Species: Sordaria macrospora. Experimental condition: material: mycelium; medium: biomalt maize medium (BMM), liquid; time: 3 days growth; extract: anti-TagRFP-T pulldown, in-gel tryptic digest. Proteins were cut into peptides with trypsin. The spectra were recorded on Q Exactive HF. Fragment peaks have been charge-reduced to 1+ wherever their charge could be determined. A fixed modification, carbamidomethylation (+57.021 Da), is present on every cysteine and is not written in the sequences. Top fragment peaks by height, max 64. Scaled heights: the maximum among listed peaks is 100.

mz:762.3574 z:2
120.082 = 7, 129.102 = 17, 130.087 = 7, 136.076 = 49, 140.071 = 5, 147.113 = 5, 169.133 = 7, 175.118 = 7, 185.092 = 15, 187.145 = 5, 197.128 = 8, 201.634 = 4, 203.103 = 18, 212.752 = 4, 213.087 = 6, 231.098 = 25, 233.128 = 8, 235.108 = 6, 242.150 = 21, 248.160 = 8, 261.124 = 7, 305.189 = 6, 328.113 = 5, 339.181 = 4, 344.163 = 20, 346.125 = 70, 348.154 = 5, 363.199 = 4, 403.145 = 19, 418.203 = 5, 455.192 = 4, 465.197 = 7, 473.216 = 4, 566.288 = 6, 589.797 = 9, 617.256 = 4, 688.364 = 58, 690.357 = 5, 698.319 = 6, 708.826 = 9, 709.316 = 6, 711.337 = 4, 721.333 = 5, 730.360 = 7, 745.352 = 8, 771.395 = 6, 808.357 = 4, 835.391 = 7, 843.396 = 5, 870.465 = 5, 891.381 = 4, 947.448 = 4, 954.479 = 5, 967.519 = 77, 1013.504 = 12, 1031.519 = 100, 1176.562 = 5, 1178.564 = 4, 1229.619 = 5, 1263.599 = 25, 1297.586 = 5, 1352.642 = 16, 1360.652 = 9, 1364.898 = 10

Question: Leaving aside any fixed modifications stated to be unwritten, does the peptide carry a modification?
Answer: Yes, modified as follows: oxidation on M7.

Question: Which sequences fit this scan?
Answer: TEDFPVM[Oxidation]PVETSR
Match confidence: confident

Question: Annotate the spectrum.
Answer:
- 120.082: imm(F)
- 169.133: int PV-CO
- 175.118: y1
- 197.128: int PV
- 203.103: a2
- 213.087: b2-H2O
- 231.098: b2
- 328.113: b3-H2O
- 344.163: int PVM[Oxidation]
- 346.125: b3
- 363.199: y3
- 418.203: y7²⁺
- 589.797: y10²⁺
- 688.364: y6
- 730.360: precursor-CH4SO²⁺
- 771.395: y7-CH4SO
- 835.391: y7
- 870.465: y8-CH4SO
- 967.519: y9-CH4SO
- 1013.504: y9-H2O
- 1031.519: y9
- 1229.619: y11-CH4SO

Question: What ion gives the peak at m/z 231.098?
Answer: The annotation at m/z 231.098 is b2, which stands for the first 2 residues (TE), charge 1+.

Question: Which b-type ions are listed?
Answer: b2 and b3.

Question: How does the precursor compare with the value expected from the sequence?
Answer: The theoretical value, m/z 762.3560, yields a relative error of +1.9 ppm.

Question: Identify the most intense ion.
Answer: Peak m/z 1031.519 -> y9: the last 9 residues (PVMPVETSR), charge 1+.